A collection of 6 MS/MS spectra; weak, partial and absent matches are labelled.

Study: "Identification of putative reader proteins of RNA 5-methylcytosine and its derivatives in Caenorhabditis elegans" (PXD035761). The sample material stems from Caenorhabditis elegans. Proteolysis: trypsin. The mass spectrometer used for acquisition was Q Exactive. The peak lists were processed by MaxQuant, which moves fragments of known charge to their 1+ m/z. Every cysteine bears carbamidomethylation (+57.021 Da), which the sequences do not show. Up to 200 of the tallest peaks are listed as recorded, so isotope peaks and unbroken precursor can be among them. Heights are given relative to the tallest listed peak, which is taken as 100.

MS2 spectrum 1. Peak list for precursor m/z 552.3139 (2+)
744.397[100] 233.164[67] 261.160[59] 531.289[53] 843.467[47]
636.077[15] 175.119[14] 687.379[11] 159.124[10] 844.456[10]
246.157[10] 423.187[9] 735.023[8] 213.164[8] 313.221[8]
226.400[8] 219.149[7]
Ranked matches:
#1 LFVGGVPTSAR	0.99
Mass error: -0.2 ppm | Explained intensity: 81% | Measured neutral mass: 1102.613 Da
Ion assignments:
| m/z | ion |
|---|---|
| 175.119 | y1 |
| 233.164 | a2 |
| 246.157 | y2 |
| 261.160 | b2 |
| 531.289 | y5 |
| 687.379 | y7 |
| 744.397 | y8 |
| 843.467 | y9 |

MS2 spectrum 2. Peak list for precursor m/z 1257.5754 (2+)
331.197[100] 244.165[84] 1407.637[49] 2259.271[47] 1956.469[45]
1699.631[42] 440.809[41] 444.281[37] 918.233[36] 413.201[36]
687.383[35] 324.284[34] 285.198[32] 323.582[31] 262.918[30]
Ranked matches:
#1 DLTTSQAFQDFDTNQDGWISPK	0.60
Measured neutral mass: 2513.136 Da
Ion assignments:
| m/z | ion |
|---|---|
| 244.165 | y2 |
| 331.197 | y3 |
| 413.201 | b4-H2O |
| 444.281 | y4 |
| 687.383 | y6 |

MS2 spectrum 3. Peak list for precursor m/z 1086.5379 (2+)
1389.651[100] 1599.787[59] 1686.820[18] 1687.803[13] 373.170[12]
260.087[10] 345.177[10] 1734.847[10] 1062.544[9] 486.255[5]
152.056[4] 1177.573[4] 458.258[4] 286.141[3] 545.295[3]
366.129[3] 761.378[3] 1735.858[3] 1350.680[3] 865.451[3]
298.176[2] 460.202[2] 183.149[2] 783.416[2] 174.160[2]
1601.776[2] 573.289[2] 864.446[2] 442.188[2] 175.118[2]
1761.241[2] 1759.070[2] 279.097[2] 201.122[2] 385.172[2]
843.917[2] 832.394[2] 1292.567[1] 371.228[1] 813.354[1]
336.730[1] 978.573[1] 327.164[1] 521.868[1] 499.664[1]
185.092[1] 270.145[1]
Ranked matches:
#1 SDGLLSPIPDDSTLSEEQLR	0.99
Mass error: +0.9 ppm | Explained intensity: 78% | Protein: Nuclear anchorage protein 1 (anc-1, Q9N4M4) | Measured neutral mass: 2171.061 Da
Ion assignments:
| m/z | ion |
|---|---|
| 175.118 | y1 |
| 185.092 | internal-SP |
| 201.122 | internal-LS |
| 260.087 | b3 |
| 286.141 | internal-DGL |
| 298.176 | internal-LSP |
| 345.177 | a4 |
| 371.228 | internal-GLLS |
| 373.170 | b4 |
| 458.258 | a5 |
| 486.255 | b5 |
| 545.295 | a6 |
| 573.289 | b6 |
| 761.378 | y6 |
| 783.416 | b8 |
| 843.917 | y15++ |
| 1062.544 | y9 |
| 1177.573 | y10 |
| 1389.651 | y12 |
| 1599.787 | y14 |
| 1686.820 | y15 |

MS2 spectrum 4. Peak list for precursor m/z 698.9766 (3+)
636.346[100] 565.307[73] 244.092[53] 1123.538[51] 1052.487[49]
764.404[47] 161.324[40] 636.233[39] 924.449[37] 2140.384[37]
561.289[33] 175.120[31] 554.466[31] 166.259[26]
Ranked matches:
#1 [Acetyl]-SGGNEEDQLAQCQAYVQR	0.90
Mass error: +0.3 ppm | Explained intensity: 68% | Protein: cAMP-dependent protein kinase regulatory subunit (kin-2, P30625) | Measured neutral mass: 2093.908 Da
Ion assignments:
| m/z | ion |
|---|---|
| 175.120 | y1 |
| 244.092 | b3 |
| 565.307 | y4 |
| 636.346 | y5 |
| 764.404 | y6 |
| 924.449 | y7 |
| 1052.487 | y8 |
| 1123.538 | y9 |

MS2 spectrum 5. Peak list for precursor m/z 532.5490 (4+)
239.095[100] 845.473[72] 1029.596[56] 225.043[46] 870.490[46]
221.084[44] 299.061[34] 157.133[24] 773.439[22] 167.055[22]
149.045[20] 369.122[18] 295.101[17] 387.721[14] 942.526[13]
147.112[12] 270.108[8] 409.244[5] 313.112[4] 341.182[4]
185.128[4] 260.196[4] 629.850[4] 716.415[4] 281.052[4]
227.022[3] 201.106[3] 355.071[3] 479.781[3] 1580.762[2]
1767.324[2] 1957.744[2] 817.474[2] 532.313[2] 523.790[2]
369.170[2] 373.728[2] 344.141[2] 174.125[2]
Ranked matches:
#1 ALPGVRGHIGAPMPGDVLELK	0.90
Mass error: -0.1 ppm | Explained intensity: 29% | Protein: Pyruvate carboxylase 1 (pyc-1, O17732) | Measured neutral mass: 2126.167 Da
Ion assignments:
| m/z | ion |
|---|---|
| 147.112 | y1 |
| 157.133 | a2 |
| 185.128 | b2 |
| 260.196 | y2 |
| 270.108 | internal-PGD |
| 479.781 | b10++ |
| 716.415 | y6 |
| 773.439 | y7 |
| 870.490 | y8 |
| 1029.596 | b11 |

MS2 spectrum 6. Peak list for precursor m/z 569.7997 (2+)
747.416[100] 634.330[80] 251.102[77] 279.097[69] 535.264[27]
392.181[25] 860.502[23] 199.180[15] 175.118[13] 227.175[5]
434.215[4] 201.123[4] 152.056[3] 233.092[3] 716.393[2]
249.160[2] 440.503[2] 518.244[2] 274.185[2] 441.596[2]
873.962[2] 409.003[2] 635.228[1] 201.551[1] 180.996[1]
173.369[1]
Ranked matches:
#1 DYIIVTCVR	0.99
Mass error: -0.3 ppm | Explained intensity: 95% | Protein: Regulator of nonsense transcripts 1 (smg-2, O76512) | Measured neutral mass: 1137.585 Da
Ion assignments:
| m/z | ion |
|---|---|
| 175.118 | y1 |
| 199.180 | internal-II-CO |
| 201.123 | internal-VT |
| 227.175 | internal-II |
| 251.102 | a2 |
| 274.185 | y2 |
| 279.097 | b2 |
| 392.181 | b3 |
| 434.215 | y3 |
| 535.264 | y4 |
| 634.330 | y5 |
| 747.416 | y6 |
| 860.502 | y7 |